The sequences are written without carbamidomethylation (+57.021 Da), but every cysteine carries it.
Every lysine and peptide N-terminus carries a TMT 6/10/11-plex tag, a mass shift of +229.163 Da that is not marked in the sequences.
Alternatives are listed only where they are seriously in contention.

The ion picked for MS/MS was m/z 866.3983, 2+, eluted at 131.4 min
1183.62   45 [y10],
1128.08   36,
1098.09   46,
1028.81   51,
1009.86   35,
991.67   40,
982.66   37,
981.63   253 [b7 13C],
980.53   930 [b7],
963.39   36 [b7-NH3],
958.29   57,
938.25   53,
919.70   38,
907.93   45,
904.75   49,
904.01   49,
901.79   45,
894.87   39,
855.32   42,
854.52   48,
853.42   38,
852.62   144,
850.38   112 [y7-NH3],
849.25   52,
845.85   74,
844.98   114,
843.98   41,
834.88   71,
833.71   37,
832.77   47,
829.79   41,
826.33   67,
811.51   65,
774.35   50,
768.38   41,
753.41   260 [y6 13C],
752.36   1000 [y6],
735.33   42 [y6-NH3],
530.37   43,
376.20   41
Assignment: MTSANMDPAMMFR [60%] / anything else [40%]
Neutral mass: 1730.782 Da

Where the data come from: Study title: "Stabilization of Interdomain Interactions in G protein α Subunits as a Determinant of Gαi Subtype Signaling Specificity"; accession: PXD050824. Species: Homo sapiens. On-bead tryptic digestion of proximity-labeled proteins, TMT 11-plex labeling, high-pH reversed-phase fractionation into eight fractions; nanoLC C18 50 cm, Orbitrap Fusion with multinotch SPS-MS3 quantitation. Peptides were produced with trypsin as the protease. The peptide ions were fragmented by CID; the mass spectrometer was Orbitrap Fusion. The fragment scans are low resolution (about ±0.5 m/z).